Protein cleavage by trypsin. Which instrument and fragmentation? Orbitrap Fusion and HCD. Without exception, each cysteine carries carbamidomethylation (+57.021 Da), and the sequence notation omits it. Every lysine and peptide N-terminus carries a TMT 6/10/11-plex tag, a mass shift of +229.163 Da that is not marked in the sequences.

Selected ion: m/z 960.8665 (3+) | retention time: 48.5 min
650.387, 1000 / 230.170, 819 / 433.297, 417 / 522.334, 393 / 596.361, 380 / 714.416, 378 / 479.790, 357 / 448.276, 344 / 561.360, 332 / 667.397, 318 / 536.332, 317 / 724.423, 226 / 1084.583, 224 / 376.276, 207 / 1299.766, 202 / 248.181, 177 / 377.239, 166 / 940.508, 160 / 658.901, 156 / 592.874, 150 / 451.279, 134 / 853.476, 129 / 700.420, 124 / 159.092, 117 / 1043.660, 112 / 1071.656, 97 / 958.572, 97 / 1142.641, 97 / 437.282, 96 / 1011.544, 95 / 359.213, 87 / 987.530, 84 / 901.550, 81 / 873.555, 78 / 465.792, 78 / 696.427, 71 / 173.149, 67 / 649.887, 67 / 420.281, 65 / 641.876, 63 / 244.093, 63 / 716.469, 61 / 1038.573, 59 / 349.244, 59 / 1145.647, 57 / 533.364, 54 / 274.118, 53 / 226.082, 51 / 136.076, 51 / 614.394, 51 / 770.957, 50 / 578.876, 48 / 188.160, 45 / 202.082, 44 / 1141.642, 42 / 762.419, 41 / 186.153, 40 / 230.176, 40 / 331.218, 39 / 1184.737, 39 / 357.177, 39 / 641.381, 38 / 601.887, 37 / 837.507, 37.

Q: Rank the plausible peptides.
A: EKGQGLLDQISNQASWAYGK
Assignment confidence: 0.99

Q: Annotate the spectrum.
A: y1 376.276; y2 433.297; y3 596.361; y4 667.397; y5 853.476; y6 940.508; y7 1011.544; b1 359.213; b2 716.469; b4 901.550; b4(2+) 451.279; b5 958.572; b5(2+) 479.790; b6 1071.656; b6(2+) 536.332; b7 1184.737; b7(2+) 592.874; b8 1299.766; b8(2+) 650.387; b9(2+) 714.416; b10(2+) 770.957; b8-H2O(2+) 641.381; b8-NH3(2+) 641.876; a1 331.218; a4 873.555; a6 1043.660; internal-SN 202.082; internal-DQ 244.093; internal-SW 274.118; internal-LDQ 357.177; Imm-Y 136.076; Imm-W 159.092; whole tag 230.170

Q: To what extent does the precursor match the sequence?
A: We calculate m/z 960.8656, so the error is +0.9 ppm.